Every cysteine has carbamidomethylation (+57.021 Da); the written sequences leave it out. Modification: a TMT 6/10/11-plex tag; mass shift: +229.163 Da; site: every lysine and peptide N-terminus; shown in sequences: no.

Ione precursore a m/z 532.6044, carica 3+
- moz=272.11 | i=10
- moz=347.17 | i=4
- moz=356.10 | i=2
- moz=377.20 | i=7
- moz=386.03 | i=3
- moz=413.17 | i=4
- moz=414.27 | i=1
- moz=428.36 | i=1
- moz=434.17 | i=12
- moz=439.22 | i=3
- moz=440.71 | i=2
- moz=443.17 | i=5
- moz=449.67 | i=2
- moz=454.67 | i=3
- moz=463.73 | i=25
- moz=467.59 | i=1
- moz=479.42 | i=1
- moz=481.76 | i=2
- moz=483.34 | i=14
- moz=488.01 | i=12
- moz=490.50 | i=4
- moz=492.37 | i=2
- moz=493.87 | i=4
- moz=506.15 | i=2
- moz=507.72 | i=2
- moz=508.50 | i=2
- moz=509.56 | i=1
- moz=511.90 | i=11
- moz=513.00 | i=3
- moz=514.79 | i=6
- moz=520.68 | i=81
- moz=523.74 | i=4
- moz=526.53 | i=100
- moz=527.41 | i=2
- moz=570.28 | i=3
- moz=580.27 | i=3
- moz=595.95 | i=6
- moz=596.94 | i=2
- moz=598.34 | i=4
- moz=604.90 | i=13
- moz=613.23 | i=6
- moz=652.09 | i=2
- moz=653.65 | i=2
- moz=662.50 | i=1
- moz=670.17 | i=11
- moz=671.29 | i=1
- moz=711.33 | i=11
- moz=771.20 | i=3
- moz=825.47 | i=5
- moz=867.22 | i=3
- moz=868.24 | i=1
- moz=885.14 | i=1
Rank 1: ALPSLNTGSSS(ph)PR [0.80]; alternatively ALPSLNTGSS(ph)SPR [0.15]; alternatively ALPSLNTGS(ph)SSPR [0.05]
Localization is not certain.
Protein match: TRAF-type zinc finger domain-containing protein 1 (TRAFD1, O14545) | Protein positions: 317-329
Annotation under the best match:
272.11 → y2
377.20 → y7-H2O++
386.03 → y7++
413.17 → b6++
434.17 → y8-H2O++
439.22 → y3
443.17 → y8++
463.73 → b7++
483.34 → a3 or b8-H2O++
526.53 → precursor-H2O+++
580.27 → b4-H2O
598.34 → b4
613.23 → y5
670.17 → y6
671.29 → y6 isotope
711.33 → b5 or b12++
771.20 → y7
825.47 → b6

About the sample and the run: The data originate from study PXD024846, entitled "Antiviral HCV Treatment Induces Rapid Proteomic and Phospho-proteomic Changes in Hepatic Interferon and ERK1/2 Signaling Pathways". In terms of species, the sample is from Homo sapiens. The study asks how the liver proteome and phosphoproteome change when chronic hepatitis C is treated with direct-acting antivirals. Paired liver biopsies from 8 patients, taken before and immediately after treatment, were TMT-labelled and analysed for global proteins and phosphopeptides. Recorded for this sample: material: liver biopsy; clinical group: chronic hepatitis C virus infection; treatment: before and after direct-acting antiviral therapy mixed in TMT plex. For these measurements the instrument was Orbitrap Fusion. Fragment m/z values are accurate only to about 0.5.